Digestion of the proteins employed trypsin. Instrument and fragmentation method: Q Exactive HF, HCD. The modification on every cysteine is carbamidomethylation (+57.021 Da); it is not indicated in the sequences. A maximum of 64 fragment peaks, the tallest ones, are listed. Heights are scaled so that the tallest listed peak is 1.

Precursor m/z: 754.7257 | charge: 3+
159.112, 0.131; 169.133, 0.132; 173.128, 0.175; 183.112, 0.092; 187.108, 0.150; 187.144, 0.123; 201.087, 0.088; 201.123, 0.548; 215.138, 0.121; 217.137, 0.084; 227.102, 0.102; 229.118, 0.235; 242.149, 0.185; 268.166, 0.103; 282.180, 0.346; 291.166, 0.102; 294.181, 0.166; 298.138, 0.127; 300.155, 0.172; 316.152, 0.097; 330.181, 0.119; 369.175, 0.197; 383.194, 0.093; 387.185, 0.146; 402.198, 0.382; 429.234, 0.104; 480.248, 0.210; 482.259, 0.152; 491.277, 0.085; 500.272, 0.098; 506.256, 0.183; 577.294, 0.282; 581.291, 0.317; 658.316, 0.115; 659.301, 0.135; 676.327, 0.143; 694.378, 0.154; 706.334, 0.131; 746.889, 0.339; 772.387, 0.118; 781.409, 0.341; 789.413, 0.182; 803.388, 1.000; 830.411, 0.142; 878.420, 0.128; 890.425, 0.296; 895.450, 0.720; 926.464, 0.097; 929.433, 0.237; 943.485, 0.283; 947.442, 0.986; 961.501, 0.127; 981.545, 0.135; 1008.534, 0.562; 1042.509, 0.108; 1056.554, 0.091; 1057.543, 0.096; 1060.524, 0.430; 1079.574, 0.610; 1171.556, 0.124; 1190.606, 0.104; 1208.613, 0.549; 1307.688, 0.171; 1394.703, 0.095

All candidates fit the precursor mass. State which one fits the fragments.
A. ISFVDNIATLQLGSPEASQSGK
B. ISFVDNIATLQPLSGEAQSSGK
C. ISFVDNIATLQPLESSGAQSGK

Choice A (ISFVDNIATLQLGSPEASQSGK). b and y ion matches: 13 for A, 9 for B and 6 for C.

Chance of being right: 0.99
Ion assignments: {"173.128": "a2", "183.112": "b2-H2O", "187.108": "y2-NH3", "187.144": "int TL-CO", "201.087": "int EA", "201.123": "b2", "215.138": "int TL", "227.102": "int PE", "242.149": "int LQ", "291.166": "y3", "298.138": "int PEA", "330.181": "b3-H2O", "402.198": "y8++", "506.256": "y5", "577.294": "y6", "658.316": "b6-H2O", "659.301": "b6-NH3", "676.327": "b6", "706.334": "y7", "772.387": "b7-NH3", "789.413": "b7", "803.388": "y8", "890.425": "y9", "929.433": "y10-H2O", "943.485": "b9-H2O", "947.442": "y10", "961.501": "b9", "1042.509": "y11-H2O", "1060.524": "y11", "1171.556": "y12-NH3"}
Probable co-eluting peptide: LSVEALNSLTGEFK (2+), giving y2 294.181, b4 429.234, y4 480.248, b5 500.272, y5 581.291, y6 694.378, y7 781.409, y8 895.450, y9 1008.534, y10 1079.574, y11 1208.613, y12 1307.688